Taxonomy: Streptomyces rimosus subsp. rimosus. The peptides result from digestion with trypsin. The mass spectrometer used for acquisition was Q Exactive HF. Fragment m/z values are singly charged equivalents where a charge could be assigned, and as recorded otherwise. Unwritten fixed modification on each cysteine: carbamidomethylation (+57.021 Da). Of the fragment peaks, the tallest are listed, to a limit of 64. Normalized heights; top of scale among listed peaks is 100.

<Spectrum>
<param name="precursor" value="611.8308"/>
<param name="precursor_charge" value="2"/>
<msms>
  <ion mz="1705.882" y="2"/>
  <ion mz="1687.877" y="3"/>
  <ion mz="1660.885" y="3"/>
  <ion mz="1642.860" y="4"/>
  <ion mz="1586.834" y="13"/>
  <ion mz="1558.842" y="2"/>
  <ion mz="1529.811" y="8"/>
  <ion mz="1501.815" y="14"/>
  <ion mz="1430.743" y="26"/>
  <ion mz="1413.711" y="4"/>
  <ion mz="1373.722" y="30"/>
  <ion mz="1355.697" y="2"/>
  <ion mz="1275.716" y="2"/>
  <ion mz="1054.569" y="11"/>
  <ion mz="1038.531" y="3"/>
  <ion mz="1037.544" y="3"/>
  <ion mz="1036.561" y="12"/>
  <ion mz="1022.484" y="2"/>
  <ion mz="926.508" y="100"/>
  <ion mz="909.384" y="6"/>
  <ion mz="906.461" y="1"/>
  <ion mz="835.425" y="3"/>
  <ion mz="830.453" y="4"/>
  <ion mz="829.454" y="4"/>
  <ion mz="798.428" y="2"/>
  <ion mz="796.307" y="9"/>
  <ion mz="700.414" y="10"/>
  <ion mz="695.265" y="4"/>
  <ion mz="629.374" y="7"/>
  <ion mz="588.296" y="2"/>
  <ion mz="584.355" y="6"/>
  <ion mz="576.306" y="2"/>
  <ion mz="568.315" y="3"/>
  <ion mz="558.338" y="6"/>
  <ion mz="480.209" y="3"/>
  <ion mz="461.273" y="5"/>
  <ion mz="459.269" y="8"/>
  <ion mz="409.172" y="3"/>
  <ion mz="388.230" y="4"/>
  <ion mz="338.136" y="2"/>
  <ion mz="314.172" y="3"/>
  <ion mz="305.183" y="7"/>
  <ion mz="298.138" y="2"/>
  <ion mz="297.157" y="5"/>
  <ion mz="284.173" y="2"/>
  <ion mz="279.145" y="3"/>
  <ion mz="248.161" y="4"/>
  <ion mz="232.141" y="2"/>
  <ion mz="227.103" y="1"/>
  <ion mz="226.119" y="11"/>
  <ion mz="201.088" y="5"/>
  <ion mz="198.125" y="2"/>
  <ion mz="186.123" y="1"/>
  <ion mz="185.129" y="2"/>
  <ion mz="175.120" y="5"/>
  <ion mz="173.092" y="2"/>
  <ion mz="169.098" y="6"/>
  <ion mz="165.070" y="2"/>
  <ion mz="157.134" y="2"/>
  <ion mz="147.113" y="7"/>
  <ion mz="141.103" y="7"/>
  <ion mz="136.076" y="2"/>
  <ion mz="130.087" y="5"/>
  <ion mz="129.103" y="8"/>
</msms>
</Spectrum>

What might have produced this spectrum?
APQPEAAVAGVGR, almost certain

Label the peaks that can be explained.
141.103: a2, 169.098: b2, 173.092: internal EA-CO, 175.120: y1, 198.125: internal PQ-CO, 201.088: internal EA, 226.119: internal PQ, 227.103: internal PE, 232.141: y2, 279.145: b3-H2O, 297.157: b3, 298.138: internal PEA, 388.230: y4, 459.269: y5, 558.338: y6, 629.374: y7, 700.414: y8, 829.454: y9, 926.508: y10, 1036.561: y11-H2O, 1037.544: y11-NH3, 1054.569: y11

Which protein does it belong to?
Cholestanetriol 26-monooxygenase (vdh1, A0ABY3YRP2), residues 433 to 445.

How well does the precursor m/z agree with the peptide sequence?
m/z (calc) = 611.8306; error = +0.4 ppm.

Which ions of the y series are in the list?
y1, y2, y4, y5, y6, y7, y8, y9, y10 and y11.